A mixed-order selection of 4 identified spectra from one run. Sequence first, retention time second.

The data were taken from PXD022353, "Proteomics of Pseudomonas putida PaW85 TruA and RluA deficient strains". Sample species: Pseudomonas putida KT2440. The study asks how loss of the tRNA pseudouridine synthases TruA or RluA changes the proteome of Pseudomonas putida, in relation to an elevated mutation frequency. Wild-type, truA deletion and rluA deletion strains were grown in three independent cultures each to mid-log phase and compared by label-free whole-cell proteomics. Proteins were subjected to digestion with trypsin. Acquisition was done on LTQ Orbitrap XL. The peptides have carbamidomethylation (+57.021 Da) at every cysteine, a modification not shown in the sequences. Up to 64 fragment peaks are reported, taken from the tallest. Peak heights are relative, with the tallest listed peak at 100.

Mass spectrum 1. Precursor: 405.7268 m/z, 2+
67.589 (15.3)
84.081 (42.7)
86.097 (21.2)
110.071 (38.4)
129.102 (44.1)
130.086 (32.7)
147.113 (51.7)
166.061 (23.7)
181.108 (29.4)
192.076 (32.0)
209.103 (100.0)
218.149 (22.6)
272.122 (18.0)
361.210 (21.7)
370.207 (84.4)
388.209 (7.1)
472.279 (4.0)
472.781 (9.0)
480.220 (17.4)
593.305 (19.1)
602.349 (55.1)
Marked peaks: y1 +K = 147.113, y2 +A = 218.149, y6 = 602.349, y7^2 +H = 370.207, b2 +AH = 209.103, b5 +AEA = 480.220, b6 +L = 593.305, y1-18 = 129.102, y1-17 = 130.086, a2 = 181.108, internal AEA = 272.122, K-17 immonium = 84.081, L/I immonium = 86.097, H immonium = 110.071
Candidates, best first:
  AHAEALAK - 98%
Recorded at 27.3 min

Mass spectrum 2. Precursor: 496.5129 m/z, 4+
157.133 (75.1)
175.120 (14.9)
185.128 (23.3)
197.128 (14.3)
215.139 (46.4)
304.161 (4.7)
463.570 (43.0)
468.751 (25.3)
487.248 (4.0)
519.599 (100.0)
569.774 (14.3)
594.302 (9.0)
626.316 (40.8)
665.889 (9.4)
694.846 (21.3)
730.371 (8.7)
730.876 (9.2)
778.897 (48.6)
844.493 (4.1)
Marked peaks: y1 +R = 175.120, y2 +E = 304.161, y7^2 = 468.751, y9^2 +SD = 569.774, y10^2 +L = 626.316, y11^2 +H = 694.846, y11^3 = 463.570, y12^2 +A = 730.371, y12^3 = 487.248, y13^2 +P = 778.897, y13^3 = 519.599, b2 +AL = 185.128, a2 = 157.133, y12^2+i = 730.876
Candidates, best first:
  ALELPAHLSDLFSREER - 99%
Recorded at 191.0 min

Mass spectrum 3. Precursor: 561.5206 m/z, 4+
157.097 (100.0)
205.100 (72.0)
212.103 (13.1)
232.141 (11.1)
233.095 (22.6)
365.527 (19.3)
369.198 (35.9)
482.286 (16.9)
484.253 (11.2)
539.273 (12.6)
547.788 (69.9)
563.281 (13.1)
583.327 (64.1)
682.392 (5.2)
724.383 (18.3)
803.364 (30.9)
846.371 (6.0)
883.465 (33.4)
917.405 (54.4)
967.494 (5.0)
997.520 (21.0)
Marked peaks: y2 +GR = 232.141, y3 +H = 369.198, y4 +L = 482.286, y5 +T = 583.327, y6 +V = 682.392, y9 +GGS = 883.465, y10 +N = 997.520, y11^2 +P = 547.788, y11^3 = 365.527, b2 +TM = 233.095, y11-17^2 = 539.273, a2 = 205.100, internal NP = 212.103
Candidates, best first:
  TMNPDREYAAPNGGSVTLHGR - 90%
Recorded at 81.0 min

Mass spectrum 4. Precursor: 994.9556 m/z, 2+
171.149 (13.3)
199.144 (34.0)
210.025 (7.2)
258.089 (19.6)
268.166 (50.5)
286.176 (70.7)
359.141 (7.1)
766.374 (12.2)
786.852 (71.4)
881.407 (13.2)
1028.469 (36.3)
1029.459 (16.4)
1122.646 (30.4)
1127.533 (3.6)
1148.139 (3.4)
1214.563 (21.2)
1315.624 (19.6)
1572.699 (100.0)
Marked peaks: y7 = 766.374, y8 +D = 881.407, y9 +F = 1028.469, y10 +V = 1127.533, y11 +S = 1214.563, y12 +T = 1315.624, y14 +PC = 1572.699, y14^2 = 786.852, b2 +VV = 199.144, b3 +S = 286.176, b3-18 = 268.166, a2 = 171.149, internal PC = 258.089, internal PCT = 359.141
Candidates, best first:
  VVSMPCTSVFDAQDAAYK - 99%
Recorded at 155.1 min